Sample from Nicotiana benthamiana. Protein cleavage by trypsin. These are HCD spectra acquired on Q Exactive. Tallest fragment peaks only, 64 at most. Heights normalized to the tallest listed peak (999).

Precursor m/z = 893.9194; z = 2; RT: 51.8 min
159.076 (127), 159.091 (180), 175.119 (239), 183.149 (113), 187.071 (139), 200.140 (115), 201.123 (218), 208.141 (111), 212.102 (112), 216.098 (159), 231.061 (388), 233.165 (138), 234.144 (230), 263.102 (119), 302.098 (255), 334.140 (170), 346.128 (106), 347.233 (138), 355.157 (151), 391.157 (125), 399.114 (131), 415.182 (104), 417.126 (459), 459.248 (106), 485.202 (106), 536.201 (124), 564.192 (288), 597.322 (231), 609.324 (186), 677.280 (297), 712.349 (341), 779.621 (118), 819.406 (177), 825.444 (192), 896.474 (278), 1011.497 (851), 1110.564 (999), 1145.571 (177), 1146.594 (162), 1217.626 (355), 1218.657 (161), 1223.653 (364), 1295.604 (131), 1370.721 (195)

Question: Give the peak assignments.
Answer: 234.14 (y2), 347.23 (y3), 597.32 (y5), 712.35 (y6), 825.44 (y7), 896.47 (y8), 1011.50 (y9), 1110.56 (y10), 1223.65 (y11), 1370.72 (y12), 231.06 (b2), 302.10 (b3), 417.13 (b4), 564.19 (b5), 677.28 (b6), 399.11 (b4-H2O), 536.20 (a5), 159.08 (DA-CO internal), 187.07 (DA internal), 201.12 (SI internal), 263.10 (DF internal), 334.14 (ADF internal), 415.18 (DALD internal)

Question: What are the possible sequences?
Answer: DDADFLVDALDYSISK (firm)

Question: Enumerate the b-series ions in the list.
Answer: b2, b3, b4, b5 and b6.

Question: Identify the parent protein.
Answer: alanine--glyoxylate transaminase (LOC104228384, A0A1U7WGR1, Nicotiana sylvestris), residues 453 to 468 (not unique: other genes encoding it, 1).

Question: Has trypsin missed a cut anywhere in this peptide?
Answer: No site was missed.